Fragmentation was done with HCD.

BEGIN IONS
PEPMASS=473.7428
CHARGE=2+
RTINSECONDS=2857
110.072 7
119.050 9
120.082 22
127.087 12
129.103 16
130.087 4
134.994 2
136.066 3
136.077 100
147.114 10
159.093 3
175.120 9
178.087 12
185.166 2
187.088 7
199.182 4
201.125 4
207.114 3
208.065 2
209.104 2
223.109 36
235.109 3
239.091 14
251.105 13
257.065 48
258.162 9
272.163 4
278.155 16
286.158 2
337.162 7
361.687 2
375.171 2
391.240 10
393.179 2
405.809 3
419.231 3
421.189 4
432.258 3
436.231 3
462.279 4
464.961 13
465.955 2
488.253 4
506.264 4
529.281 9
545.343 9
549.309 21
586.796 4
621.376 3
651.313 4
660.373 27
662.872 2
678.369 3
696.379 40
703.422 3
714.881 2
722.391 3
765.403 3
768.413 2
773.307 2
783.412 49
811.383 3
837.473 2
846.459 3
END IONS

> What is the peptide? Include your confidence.
YSFSALMK
Match confidence: 99%

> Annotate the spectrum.
147.114 -> y1, 278.155 -> y2, 391.240 -> y3, 462.279 -> y4, 549.309 -> y5, 696.379 -> y6, 783.412 -> y7, 251.105 -> b2, 129.103 -> y1-H2O, 130.087 -> y1-NH3, 678.369 -> y6-H2O, 765.403 -> y7-H2O, 651.313 -> b6-H2O, 223.109 -> a2, 207.114 -> int. SF-CO, 235.109 -> int. SF, 272.163 -> int. SAL, 393.179 -> int. SFSA, 419.231 -> int. FSAL, 120.082 -> immonium F, 136.077 -> immonium Y